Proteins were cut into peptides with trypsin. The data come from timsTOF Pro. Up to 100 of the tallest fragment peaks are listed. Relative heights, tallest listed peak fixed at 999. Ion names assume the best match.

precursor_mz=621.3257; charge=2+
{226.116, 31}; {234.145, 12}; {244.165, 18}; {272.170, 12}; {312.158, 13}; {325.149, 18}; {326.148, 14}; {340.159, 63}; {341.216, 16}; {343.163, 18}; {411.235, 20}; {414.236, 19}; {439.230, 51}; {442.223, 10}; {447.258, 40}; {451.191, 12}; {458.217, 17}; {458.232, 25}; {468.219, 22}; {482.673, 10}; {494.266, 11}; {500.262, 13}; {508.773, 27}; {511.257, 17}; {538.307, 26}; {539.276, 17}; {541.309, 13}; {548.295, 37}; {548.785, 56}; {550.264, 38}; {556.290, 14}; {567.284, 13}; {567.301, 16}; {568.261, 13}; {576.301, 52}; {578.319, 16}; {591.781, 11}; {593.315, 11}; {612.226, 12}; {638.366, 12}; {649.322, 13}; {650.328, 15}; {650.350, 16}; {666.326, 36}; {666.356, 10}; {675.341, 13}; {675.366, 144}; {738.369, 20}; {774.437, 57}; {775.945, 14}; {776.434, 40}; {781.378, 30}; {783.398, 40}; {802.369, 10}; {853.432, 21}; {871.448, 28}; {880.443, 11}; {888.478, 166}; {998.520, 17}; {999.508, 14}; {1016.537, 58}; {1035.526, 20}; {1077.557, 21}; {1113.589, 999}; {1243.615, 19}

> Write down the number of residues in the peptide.
12 residues.

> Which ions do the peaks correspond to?
226.116 is b3+, 234.145 is y2+, 325.149 is int(VEN-H2O), 340.159 is int(PQN), 343.163 is int(VEN), 439.230 is int(PQNV), 447.258 is y4+, 451.191 is b5-NH3+, 468.219 is b5+, 500.262 is y9-NH3++, 508.773 is y9++, 548.295 is y10-H2O++, 548.785 is y10-NH3++, 550.264 is b6-NH3+, 567.284 is b6+, 576.301 is y5+, 638.366 is a7+, 666.356 is b7+, 675.366 is y6+, 774.437 is y7+, 871.448 is y8-NH3+, 888.478 is y8+, 998.520 is y9-H2O+, 999.508 is y9-NH3+, 1016.537 is y9+, 1113.589 is y10+

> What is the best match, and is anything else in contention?
GAPQNVVENVSK
Estimated confidence: 99%

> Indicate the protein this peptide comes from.
Large ribosomal subunit protein bL12 (rplL, B8GZW2), residues 96 to 107.

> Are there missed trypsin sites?
Missed cleavages: none.

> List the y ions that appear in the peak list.
y2, y4, y5, y6, y7, y8, y9 and y10.

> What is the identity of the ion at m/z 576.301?
What appears at m/z 576.301 is y5+, namely the last 5 residues (ENVSK), charge 1+.